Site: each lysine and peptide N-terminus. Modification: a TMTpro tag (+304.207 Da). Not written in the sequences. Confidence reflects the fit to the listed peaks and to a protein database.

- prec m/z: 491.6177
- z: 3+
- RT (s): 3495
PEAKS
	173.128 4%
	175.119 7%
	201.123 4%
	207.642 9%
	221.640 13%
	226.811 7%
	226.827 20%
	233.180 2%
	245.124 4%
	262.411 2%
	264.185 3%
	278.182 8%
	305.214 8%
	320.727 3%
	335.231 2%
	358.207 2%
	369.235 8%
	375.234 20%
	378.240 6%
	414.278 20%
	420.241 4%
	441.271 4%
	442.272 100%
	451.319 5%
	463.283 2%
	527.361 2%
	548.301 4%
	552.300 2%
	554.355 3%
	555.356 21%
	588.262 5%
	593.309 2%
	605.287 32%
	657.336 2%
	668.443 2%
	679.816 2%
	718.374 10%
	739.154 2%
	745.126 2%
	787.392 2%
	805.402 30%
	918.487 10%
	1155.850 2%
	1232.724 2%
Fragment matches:
175.12	y1
375.23	y3
605.29	y5
718.37	y6
805.40	y7
918.49	y8
442.27	b1
221.64	b1^2+
555.36	b2
278.18	b2^2+
668.44	b3
378.24	b4^2+
245.12	y2-NH3
358.21	y3-NH3
588.26	y5-NH3
787.39	y7-H2O
369.24	b4-H2O^2+
414.28	a1
527.36	a2
173.13	int(IS-CO)
201.12	int(IS)
305.21	tag ion
Sequences that fit:
#1 HIISIN(deam)DLSR - high
Mods: deamidation on N6
Theoretical neutral mass: 1471.8319 Da
Precursor mass error: -0.4 ppm
Explained intensity: 79%
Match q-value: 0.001

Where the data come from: The proteins underwent trypsin digestion. The mass spectrometer used for acquisition was Orbitrap Fusion Lumos.